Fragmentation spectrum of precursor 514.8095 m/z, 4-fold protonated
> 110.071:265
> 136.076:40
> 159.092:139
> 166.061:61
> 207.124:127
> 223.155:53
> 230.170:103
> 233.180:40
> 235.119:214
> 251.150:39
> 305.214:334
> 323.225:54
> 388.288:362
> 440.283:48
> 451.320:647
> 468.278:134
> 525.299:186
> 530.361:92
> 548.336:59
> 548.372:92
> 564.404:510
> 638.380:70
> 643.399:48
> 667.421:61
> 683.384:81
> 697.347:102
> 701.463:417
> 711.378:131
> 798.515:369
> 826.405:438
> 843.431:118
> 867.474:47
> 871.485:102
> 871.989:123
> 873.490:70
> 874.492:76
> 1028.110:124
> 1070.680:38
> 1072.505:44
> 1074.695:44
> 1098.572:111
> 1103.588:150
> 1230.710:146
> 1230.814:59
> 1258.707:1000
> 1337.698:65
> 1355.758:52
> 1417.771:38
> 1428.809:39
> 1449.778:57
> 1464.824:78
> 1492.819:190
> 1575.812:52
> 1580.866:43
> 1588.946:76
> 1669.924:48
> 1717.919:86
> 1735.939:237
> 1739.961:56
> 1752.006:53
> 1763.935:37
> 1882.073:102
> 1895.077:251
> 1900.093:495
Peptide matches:
#1 [TMTpro]-YGWDK[TMTpro]PHIK[TMTpro]: confident, 99%
Chemical formula: C79[13C]21H153N17[15N]6O22
Theoretical neutral mass: 2055.2087 Da
Intensity explained: 62%
Bond coverage: 8 of 8
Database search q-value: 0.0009
Source protein: Branched-chain-amino-acid aminotransferase, cytosolic (Bcat1, P54690)
Species: Rattus norvegicus
Observed mass: 2055.209 Da
Peaks accounted for: 110.071 imm. H | 136.076 imm. Y | 159.092 imm. W | 207.124 int(PH-CO) | 223.155 int(HI-CO) | 235.119 int(PH) | 251.150 int(HI) | 305.214 tag ion | 440.283 a1 | 451.320 y1 | 468.278 b1 | 525.299 b2 | 530.361 int(K[TMTpro]P) | 548.336 int(DK[TMTpro]) | 564.404 y2 | 667.421 int(K[TMTpro]PH) | 683.384 a3 | 701.463 y3 | 711.378 b3 | 798.515 y4 | 826.405 b4 | 1230.710 a5 | 1230.814 y5 | 1258.707 b5 | 1355.758 b6 | 1464.824 a7 | 1492.819 b7 | 1588.946 y8

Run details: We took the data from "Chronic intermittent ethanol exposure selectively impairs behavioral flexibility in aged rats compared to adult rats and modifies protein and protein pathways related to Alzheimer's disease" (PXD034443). Material from Rattus norvegicus was analysed. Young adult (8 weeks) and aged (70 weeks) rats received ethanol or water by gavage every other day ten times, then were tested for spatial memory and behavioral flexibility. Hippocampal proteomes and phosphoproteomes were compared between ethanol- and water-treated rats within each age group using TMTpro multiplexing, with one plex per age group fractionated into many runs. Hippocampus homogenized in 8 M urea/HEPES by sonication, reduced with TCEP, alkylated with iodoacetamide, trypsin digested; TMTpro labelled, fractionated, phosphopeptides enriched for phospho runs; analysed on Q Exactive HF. Conditions of this sample: material: hippocampus; time: young adult (8 weeks old at start); tmt mix: ethanol gavage and water gavage rats; fraction: 16. Protein cleavage by trypsin. Spectrometer: Q Exactive HF.